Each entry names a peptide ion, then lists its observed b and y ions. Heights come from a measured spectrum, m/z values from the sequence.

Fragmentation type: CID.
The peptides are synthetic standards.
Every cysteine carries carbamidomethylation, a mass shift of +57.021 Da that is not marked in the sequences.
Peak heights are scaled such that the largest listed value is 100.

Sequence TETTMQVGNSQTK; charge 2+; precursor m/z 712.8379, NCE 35
231.098 [4%] "b2"; 248.160 [4%] "y2"; 332.145 [4%] "b3"; 376.219 [4%] "y3";
463.251 [21%] "y4"; 496.745 [3%] "y9^2"; 547.269 [3%] "y10^2"; 564.233 [8%] "b5";
577.294 [15%] "y5"; 597.793 [37%] "y11^2"; 634.315 [100%] "y6"; 662.314 [3%] "y12^2";
692.292 [15%] "b6"; 733.384 [46%] "y7"; 791.360 [35%] "b7"; 848.382 [7%] "b8";
861.442 [51%] "y8"; 962.425 [11%] "b9"; 992.483 [20%] "y9"; 1049.457 [7%] "b10";
1093.531 [17%] "y10"; 1177.515 [10%] "b11"; 1194.578 [20%] "y11"; 1278.563 [8%] "b12"

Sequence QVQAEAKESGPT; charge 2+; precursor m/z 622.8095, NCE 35
217.118 [28%] "y2"; 228.134 [14%] "b2"; 274.140 [14%] "y3"; 356.193 [11%] "b3";
361.172 [11%] "y4"; 409.698 [42%] "y8^2"; 427.230 [6%] "b4"; 445.217 [3%] "y9^2";
490.214 [14%] "y5"; 509.246 [33%] "y10^2"; 514.754 [11%] "b10^2"; 556.273 [22%] "b5";
558.780 [19%] "y11^2"; 563.280 [75%] "b11^2"; 618.309 [8%] "y6"; 689.346 [100%] "y7";
755.405 [8%] "b7"; 818.389 [56%] "y8"; 884.447 [6%] "b8"; 889.426 [81%] "y9";
971.479 [14%] "b9"; 1017.485 [50%] "y10"; 1028.501 [25%] "b10"; 1116.553 [6%] "y11"

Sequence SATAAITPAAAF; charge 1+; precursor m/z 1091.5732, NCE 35
476.250 [45%] "y5"; 515.282 [5%] "b6"; 577.298 [31%] "y6"; 616.330 [20%] "b7";
690.382 [7%] "y7"; 713.383 [4%] "b8"; 761.419 [4%] "y8"; 784.420 [8%] "b9";
832.456 [4%] "y9"; 855.457 [62%] "b10"; 926.494 [100%] "b11"; 933.504 [4%] "y10"

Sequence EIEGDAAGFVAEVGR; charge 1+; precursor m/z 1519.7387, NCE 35
630.357 [1%] "y6"; 777.425 [2%] "y7"; 834.447 [3%] "y8"; 905.484 [3%] "y9";
976.521 [100%] "y10"; 1091.548 [2%] "y11"; 1148.569 [30%] "y12"; 1277.612 [2%] "y13";
1390.696 [13%] "y14"

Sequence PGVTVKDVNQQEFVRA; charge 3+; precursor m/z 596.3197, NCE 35
246.156 [11%] "y2"; 254.150 [11%] "b3"; 345.224 [8%] "y3"; 349.198 [3%] "b7^2";
355.198 [5%] "b4"; 398.732 [5%] "b8^2"; 439.230 [5%] "y7^2"; 454.266 [13%] "b5";
455.753 [8%] "b9^2"; 492.293 [29%] "y4"; 496.251 [5%] "y8^2"; 519.783 [18%] "b10^2";
545.786 [5%] "y9^2"; 582.361 [16%] "b6"; 583.812 [11%] "b11^2"; 603.299 [3%] "y10^2";
621.336 [39%] "y5"; 648.333 [8%] "b12^2"; 667.347 [26%] "y11^2"; 697.388 [11%] "b7";
716.881 [8%] "y12^2"; 721.867 [11%] "b13^2"; 749.394 [29%] "y6"; 767.405 [66%] "y13^2";
771.402 [11%] "b14^2"; 796.456 [100%] "b8"; 816.939 [8%] "y14^2"; 845.450 [34%] "y15^2";
849.452 [5%] "b15^2"; 877.453 [5%] "y7"; 910.499 [8%] "b9"; 991.496 [3%] "y8";
1038.558 [3%] "b10"

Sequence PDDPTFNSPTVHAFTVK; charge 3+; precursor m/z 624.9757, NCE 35
213.087 [7%] "b2"; 328.114 [29%] "b3"; 347.229 [3%] "y3"; 351.700 [4%] "y6^2";
401.235 [2%] "y7^2"; 425.167 [2%] "b4"; 494.297 [4%] "y4"; 500.285 [26%] "y9^2";
526.214 [4%] "b5"; 543.801 [12%] "y10^2"; 565.334 [8%] "y5"; 600.822 [12%] "y11^2";
654.796 [3%] "b12^2"; 673.283 [5%] "b6"; 674.356 [6%] "y12^2"; 690.315 [3%] "b13^2";
702.393 [15%] "y6"; 724.880 [12%] "y13^2"; 763.849 [10%] "b14^2"; 773.407 [100%] "y14^2";
787.326 [6%] "b7"; 801.462 [4%] "y7"; 814.373 [3%] "b15^2"; 830.920 [56%] "y15^2";
863.907 [2%] "b16^2"; 874.358 [5%] "b8"; 888.434 [26%] "y16^2"; 902.509 [3%] "y8";
999.562 [15%] "y9"; 1072.458 [1%] "b10"; 1086.594 [3%] "y10"; 1171.527 [2%] "b11";
1200.637 [3%] "y11"

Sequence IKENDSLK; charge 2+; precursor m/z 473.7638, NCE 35
147.113 [4%] "y1"; 242.186 [11%] "b2"; 243.140 [2%] "b4^2"; 260.197 [2%] "y2";
288.653 [1%] "y5^2"; 344.169 [2%] "b6^2"; 347.229 [20%] "y3"; 353.174 [1%] "y6^2";
371.229 [5%] "b3"; 400.711 [2%] "b7^2"; 417.222 [49%] "y7^2"; 462.256 [6%] "y4";
576.299 [10%] "y5"; 600.299 [15%] "b5"; 687.331 [11%] "b6"; 705.341 [100%] "y6";
800.415 [9%] "b7"; 833.436 [8%] "y7"

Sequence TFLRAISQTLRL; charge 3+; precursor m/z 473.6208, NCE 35
249.123 [12%] "b2"; 288.203 [2%] "y2"; 315.700 [2%] "y5^2"; 351.719 [10%] "b6^2";
359.216 [5%] "y6^2"; 362.207 [1%] "b3"; 395.235 [5%] "b7^2"; 401.287 [7%] "y3";
415.758 [2%] "y7^2"; 451.277 [7%] "y8^2"; 459.264 [7%] "b8^2"; 502.335 [14%] "y4";
509.788 [5%] "b9^2"; 529.327 [7%] "y9^2"; 585.870 [100%] "y10^2"; 589.346 [2%] "b5";
630.393 [5%] "y5"; 644.380 [4%] "b11^2"; 659.404 [5%] "y11^2"; 702.430 [8%] "b6";
717.425 [9%] "y6"; 789.462 [2%] "b7"